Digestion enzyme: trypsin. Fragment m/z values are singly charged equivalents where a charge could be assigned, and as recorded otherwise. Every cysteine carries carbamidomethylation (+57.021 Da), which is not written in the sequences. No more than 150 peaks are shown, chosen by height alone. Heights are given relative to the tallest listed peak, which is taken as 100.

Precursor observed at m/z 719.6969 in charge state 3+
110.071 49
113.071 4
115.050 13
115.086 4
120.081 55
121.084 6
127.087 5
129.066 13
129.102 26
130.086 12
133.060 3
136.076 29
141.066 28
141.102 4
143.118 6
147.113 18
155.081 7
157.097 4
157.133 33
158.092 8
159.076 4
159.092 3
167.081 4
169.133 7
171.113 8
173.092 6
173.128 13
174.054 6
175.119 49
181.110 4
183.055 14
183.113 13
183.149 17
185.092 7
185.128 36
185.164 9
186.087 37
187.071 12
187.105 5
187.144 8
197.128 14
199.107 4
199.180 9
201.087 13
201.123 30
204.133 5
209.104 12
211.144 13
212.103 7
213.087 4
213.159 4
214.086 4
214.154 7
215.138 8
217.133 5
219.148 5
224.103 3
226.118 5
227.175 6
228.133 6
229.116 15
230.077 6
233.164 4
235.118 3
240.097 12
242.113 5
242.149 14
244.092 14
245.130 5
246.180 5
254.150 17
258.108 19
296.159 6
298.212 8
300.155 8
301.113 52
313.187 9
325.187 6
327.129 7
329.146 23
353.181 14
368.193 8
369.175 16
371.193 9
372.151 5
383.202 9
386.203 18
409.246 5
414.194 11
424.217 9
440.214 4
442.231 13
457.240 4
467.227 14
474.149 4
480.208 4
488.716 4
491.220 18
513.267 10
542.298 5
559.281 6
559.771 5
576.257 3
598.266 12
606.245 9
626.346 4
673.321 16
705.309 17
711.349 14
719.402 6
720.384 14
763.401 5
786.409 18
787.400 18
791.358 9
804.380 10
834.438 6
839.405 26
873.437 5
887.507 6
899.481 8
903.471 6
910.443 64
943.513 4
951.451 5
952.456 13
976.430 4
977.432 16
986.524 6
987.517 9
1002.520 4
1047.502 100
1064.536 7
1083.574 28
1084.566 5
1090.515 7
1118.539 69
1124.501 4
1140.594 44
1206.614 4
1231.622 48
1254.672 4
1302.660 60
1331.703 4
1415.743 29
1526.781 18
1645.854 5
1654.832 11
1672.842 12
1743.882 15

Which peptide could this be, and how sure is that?
GGADLAEQLALAHAQLMYER (confidence 99%)

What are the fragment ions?
110.07 Imm-H, 115.05 b(2), 129.07 internal GA, 136.08 Imm-Y, 157.13 internal LA-CO, 158.09 a(3), 159.08 internal AD-CO, 173.09 internal AE-CO, 175.12 y(1), 181.11 internal AH-CO, 185.13 internal LA, 186.09 b(3), 187.07 internal AD, 201.09 internal AE, 201.12 internal DL-CO, 209.10 internal AH, 214.15 internal QL-CO, 229.12 internal DL, 240.10 internal EQ-H2O, 242.15 internal QL, 244.09 internal GAD, 245.13 internal LM, 258.11 internal EQ, 298.21 internal LAL, 300.16 internal ADL, 301.11 b(4), 313.19 internal QLA, 329.15 internal AEQ, 353.18 internal EQL-H2O, 371.19 internal EQL, 386.20 a(5), 414.19 b(5), 442.23 internal LAEQ, 467.23 y(3), 559.77 y(9)++, 598.27 y(4), 711.35 y(5), 763.40 y(13)-H2O++, 839.41 y(6), 910.44 y(7), 1047.50 y(8), 1118.54 y(9), 1231.62 y(10), 1302.66 y(11), 1415.74 y(12), 1526.78 y(13)-NH3, 1654.83 y(14)-H2O, 1672.84 y(14), 1743.88 y(15)